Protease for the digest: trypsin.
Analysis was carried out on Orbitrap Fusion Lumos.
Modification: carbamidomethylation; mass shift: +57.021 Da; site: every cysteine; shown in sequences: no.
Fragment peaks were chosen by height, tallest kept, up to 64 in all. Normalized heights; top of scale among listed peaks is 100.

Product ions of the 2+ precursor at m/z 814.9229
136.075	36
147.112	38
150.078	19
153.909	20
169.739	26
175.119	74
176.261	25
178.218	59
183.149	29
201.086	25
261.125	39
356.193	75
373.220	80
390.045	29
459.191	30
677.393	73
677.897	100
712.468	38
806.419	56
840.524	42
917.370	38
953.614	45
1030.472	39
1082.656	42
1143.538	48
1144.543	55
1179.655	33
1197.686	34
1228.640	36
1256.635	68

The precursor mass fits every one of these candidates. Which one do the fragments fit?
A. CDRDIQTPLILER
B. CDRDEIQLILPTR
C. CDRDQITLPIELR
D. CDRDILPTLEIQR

Option: B; peptide: CDRDEIQLILPTR. Series b and y, matched ions: 4 for A, 13 for B, 4 for C and 4 for D.

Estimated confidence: 99%
Peak labels: 677.90 (y11++ isotope) | 373.22 (y3) | 356.19 (y3-NH3) | 175.12 (y1) | 677.39 (y11++) | 1256.64 (b10) | 806.42 (prec-NH3++) | 1144.54 (b9 isotope) | 1143.54 (b9) | 953.61 (y8) | 1082.66 (y9) | 840.52 (y7) | 1030.47 (b8) | 712.47 (y6) | 917.37 (b7) | 1228.64 (a10) | 1197.69 (y10) | 1179.66 (y10-H2O) | 459.19 (b7++)